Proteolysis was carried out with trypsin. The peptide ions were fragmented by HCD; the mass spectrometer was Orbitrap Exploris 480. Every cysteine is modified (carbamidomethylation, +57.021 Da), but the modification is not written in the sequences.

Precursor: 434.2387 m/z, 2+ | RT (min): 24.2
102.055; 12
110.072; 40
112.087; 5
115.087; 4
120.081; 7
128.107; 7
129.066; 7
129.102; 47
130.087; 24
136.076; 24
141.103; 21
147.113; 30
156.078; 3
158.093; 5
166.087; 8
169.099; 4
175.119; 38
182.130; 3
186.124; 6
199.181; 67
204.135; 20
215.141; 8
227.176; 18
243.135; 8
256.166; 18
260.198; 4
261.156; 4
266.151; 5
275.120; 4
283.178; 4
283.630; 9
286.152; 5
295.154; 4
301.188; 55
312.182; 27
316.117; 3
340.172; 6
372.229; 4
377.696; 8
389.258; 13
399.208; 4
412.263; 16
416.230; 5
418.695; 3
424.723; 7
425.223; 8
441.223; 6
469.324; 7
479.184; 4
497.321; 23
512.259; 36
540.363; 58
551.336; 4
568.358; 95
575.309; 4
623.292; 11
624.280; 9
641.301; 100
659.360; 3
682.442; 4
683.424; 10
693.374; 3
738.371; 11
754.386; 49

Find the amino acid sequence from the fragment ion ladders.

Precursor at m/z 434.2387 and 2+, hence neutral mass 866.463 Da.

Take water plus a proton (19.018) as the start and read the y series from the C-terminus:
y1 175.119: +156.101 = R
y2 312.182: +137.063 = H
y3 441.223: +129.041 = E
y4 512.259: +71.036 = A
y5 641.301: +129.042 = E
y6 754.386: +113.085 = L/I
Mass difference, last y ion to MH+: 113.08 = L/I

Result: ILEAEHR, 866.461 Da (calculated). Caveat: nothing in these steps tells L from I.

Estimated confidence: 0.99
Interpreted peaks: immonium E (102.055) | immonium H (110.072) | immonium R-NH3 (112.087) | y1-NH3 (158.093) | y1 (175.119) | a2 (199.181) | b2 (227.176) | y2-NH3 (295.154) | y2 (312.182) | y6^2 (377.696) | y3 (441.223) | y4 (512.259) | y5-H2O (623.292) | y5-NH3 (624.280) | y5 (641.301) | y6 (754.386)